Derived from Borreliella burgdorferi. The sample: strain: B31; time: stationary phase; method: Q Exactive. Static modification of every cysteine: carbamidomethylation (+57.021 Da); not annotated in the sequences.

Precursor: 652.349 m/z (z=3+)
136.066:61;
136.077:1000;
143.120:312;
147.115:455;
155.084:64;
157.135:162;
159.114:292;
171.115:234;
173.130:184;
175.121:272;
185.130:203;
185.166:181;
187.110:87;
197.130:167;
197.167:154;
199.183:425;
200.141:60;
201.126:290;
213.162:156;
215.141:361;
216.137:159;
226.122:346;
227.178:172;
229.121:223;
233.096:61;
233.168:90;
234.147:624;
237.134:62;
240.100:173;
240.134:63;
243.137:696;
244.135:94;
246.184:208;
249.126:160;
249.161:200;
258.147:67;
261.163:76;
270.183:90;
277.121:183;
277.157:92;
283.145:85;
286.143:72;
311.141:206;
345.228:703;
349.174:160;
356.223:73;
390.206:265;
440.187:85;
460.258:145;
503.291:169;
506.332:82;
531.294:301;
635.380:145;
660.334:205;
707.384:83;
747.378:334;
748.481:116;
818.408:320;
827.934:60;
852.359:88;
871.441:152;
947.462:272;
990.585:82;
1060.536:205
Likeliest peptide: no confident match
Measured neutral mass: 1954.025 Da